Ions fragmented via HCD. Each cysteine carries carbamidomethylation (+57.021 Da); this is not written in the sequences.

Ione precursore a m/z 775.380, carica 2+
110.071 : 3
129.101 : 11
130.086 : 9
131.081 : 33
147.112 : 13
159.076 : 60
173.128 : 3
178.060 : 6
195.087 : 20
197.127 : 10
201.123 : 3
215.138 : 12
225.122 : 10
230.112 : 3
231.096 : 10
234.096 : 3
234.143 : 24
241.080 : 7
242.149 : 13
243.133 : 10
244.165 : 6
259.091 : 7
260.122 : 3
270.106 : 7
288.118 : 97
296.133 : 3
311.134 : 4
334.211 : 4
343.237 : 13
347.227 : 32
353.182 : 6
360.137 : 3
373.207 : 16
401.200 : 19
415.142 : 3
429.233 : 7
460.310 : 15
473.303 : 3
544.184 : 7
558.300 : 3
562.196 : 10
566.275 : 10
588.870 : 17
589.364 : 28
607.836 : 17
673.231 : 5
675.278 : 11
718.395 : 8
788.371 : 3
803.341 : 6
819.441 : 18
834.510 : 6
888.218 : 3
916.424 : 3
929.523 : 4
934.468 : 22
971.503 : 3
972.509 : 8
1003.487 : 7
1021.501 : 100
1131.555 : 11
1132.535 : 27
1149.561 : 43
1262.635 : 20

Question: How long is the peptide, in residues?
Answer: 14 residues.

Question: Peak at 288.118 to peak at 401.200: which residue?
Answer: Peak-to-peak difference 113.082; matches leucine or isoleucine (L/I), residue mass 113.084.

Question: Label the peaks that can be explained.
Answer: 147.11 [y1 +K], 234.14 [y2 +S], 347.23 [y3 +L], 460.31 [y4 +I], 718.40 [y6 +EE], 819.44 [y7 +T], 934.47 [y8 +D], 1021.50 [y9 +S], 1149.56 [y10 +Q], 1262.64 [y11 +L], 159.08 [b2 +SA], 288.12 [b3 +E], 401.20 [b4 +L], 129.10 [y1-H2O], 130.09 [y1-NH3], 1003.49 [y9-H2O], 1131.56 [y10-H2O], 1132.54 [y10-NH3], 566.28 [y10-H2O^2], 270.11 [b3-H2O], 131.08 [a2], 260.12 [a3], 373.21 [a4], 173.13 [internal-LS-CO], 201.12 [internal-LS], 215.14 [internal-EL-CO], 225.12 [internal-EL-H2O], 231.10 [internal-TE], 241.08 [internal-EE-H2O], 242.15 [internal-LQ], 243.13 [internal-EL], 259.09 [internal-EE], 360.14 [internal-TEE]

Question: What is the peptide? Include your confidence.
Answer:
  SAELQSDTEEILSK - 99%